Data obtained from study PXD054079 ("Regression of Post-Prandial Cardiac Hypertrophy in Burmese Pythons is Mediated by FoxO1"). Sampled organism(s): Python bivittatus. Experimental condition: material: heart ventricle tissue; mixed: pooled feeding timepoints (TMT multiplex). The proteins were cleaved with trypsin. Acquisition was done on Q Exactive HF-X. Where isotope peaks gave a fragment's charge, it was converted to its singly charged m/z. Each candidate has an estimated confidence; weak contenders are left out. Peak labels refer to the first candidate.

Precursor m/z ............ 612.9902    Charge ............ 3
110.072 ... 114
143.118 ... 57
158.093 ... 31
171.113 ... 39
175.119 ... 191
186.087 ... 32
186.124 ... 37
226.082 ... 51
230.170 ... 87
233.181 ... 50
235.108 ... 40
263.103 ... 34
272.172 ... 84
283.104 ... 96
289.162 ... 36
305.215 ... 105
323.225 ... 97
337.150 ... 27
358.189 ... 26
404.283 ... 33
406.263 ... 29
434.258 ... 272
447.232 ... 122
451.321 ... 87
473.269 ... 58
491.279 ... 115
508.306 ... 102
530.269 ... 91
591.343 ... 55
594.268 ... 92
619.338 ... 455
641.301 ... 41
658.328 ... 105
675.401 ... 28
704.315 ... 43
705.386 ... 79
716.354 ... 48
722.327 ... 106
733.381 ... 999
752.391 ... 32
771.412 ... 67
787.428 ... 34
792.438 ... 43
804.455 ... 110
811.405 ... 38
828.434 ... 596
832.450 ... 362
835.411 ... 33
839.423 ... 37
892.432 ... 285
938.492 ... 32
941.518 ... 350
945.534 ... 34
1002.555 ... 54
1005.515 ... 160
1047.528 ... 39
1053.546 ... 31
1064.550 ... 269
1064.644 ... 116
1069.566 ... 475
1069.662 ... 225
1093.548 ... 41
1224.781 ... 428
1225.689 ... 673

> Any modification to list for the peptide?
Yes. Mods: a TMTpro tag on the N-terminus and oxidation on M10.

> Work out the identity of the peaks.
[(175.119, "y1"), (289.162, "y2"), (447.232, "y4"), (594.268, "y5"), (722.327, "y6"), (835.411, "y7"), (892.432, "y8"), (1005.515, "y9"), (434.258, "b1"), (491.279, "b2"), (619.338, "b3"), (733.381, "b4"), (832.450, "b5"), (945.534, "b6"), (1002.555, "b7"), (158.093, "y1-NH3"), (530.269, "y5-CH4SO"), (658.328, "y6-CH4SO"), (704.315, "y6-H2O"), (771.412, "y7-CH4SO"), (828.434, "y8-CH4SO"), (941.518, "y9-CH4SO"), (473.269, "b2-H2O"), (716.354, "b4-NH3"), (1225.689, "b9-H2O"), (406.263, "a1"), (591.343, "a3"), (705.386, "a4"), (804.455, "a5"), (143.118, "int(IG-CO)"), (171.113, "int(IG)"), (186.087, "int(GQ)"), (305.215, "intact tag")]

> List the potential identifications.
[TMTpro]-EGQNVIGLQM[Oxidation]GTNR, probability 0.99

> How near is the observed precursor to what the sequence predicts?
From the calculated m/z, 612.9901, an error of +0.2 ppm follows.